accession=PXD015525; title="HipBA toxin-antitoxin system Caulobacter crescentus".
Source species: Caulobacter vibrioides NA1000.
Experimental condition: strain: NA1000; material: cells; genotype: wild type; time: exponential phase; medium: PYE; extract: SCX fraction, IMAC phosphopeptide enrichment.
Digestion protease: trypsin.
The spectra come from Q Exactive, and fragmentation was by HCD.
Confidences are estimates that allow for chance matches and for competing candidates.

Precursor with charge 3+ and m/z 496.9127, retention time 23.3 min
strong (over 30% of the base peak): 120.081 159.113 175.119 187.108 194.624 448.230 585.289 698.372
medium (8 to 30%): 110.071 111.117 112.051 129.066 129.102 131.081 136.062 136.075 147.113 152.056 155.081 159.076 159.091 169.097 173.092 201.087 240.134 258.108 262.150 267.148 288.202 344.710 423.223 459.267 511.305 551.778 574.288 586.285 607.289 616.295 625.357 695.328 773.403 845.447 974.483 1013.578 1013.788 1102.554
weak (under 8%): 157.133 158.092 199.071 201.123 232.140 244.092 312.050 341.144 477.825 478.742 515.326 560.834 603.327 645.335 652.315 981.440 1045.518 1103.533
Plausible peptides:
  VSAEGAEFIHWSR	99%
Modified residues: none; Calculated monoisotopic mass: 1487.7157 Da; Mass error: +0.4 ppm; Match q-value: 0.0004; Protein match: TolB protein (CCNA_00115, A0A0H3C2S9); Protein positions: 608-620; Precursor neutral mass: 1487.716 Da; Residues the ladder does not order: none
Peak labels: immonium H at 110.071, immonium F at 120.081, int(GA) at 129.066, int(SA-CO) at 131.081, y1-NH3 at 158.092, int(SA) at 159.076, immonium W at 159.091, a2 at 159.113, b2-H2O at 169.097, int(AE-CO) at 173.092, y1 at 175.119, b2 at 187.108, int(AE) at 201.087, b3-H2O at 240.134, int(AEG) at 258.108, y2 at 262.150, y6^2+ at 423.223, y3 at 448.230, y7-H2O^2+ at 478.742, y9^2+ at 551.778, y4 at 585.289, y10-H2O^2+ at 607.289, y10^2+ at 616.295, y12^2+ at 695.328, y5 at 698.372, y6 at 845.447, y7 at 974.483, y8 at 1045.518